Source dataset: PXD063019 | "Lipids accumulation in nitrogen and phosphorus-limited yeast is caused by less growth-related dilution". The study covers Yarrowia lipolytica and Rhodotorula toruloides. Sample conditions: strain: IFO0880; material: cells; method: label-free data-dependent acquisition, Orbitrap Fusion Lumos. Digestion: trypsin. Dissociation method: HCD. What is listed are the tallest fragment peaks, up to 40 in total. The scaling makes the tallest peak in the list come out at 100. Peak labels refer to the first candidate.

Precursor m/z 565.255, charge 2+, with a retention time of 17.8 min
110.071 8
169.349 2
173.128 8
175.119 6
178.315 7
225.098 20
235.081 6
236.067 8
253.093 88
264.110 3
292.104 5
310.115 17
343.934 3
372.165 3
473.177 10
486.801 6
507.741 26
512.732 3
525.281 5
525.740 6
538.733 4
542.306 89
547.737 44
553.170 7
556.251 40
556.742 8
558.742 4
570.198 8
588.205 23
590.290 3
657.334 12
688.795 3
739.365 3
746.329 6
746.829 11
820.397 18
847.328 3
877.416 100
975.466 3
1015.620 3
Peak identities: 175.119: y1 +R | 542.306: y5 | 657.334: y6 +D | 820.397: y7 +Y | 877.416: y8 +G | 507.741: y9 2+ +H | 253.093: b2 +DH | 310.115: b3 +G | 473.177: b4 +Y | 588.205: b5 +D | 525.281: y5-NH3 | 235.081: b2-H2O | 292.104: b3-H2O | 570.198: b5-H2O | 225.098: a2 | 556.251: prec-H2O 2+ | 556.742: prec-NH3 2+ | 110.071: Imm-H
Plausible peptides:
1) DHGYDPNGVR | 0.99
Neutral mass: 1128.495 Da
Residues the ladder does not order: P6-V9